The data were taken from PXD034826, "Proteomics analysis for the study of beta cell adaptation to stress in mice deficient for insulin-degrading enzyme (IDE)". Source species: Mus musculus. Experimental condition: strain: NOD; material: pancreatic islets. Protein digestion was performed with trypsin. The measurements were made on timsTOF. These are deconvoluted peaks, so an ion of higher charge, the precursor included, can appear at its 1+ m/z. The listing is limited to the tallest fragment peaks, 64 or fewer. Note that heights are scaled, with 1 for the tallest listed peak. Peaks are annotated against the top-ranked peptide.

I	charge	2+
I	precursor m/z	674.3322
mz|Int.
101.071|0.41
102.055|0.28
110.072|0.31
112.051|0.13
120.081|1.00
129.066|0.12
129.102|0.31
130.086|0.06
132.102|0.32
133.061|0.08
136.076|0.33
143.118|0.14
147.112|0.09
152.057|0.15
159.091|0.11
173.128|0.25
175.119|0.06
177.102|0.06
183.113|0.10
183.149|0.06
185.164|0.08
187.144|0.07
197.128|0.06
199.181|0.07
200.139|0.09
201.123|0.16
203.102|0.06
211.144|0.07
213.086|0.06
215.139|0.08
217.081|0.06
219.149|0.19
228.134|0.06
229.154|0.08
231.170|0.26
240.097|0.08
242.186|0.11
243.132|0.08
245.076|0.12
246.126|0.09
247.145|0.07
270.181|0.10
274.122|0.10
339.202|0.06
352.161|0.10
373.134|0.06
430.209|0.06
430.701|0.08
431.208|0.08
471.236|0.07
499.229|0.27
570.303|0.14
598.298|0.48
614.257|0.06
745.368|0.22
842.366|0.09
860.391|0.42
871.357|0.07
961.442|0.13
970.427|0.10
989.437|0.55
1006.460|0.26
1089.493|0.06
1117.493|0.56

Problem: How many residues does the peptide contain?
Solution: 11 residues long.

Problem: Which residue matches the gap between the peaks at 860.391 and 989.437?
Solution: The residue mass of glutamate (E) is 129.043, which matches the gap of 129.046.

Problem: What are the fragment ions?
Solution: 132.102 [y1], 231.170 [y2], 247.145 [b2], 499.229 [b4], 598.298 [b5], 745.368 [b6], 860.391 [b7], 430.701 [b7++], 989.437 [b8], 1117.493 [b9], 219.149 [a2], 471.236 [a4], 570.303 [a5], 961.442 [a8], 1089.493 [a9], 200.139 [int QV-CO], 217.081 [int DE-CO], 228.134 [int QV], 245.076 [int DE], 352.161 [int VDH], 373.134 [int DEQ], 101.071 [imm. Q], 102.055 [imm. E], 110.072 [imm. H], 120.081 [imm. F]

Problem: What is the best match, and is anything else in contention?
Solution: {"FVDHVFDEQVI": 0.99}

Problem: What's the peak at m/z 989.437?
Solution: mz=989.437; ion=b8; description=the first 8 residues (FVDHVFDE), charge 1+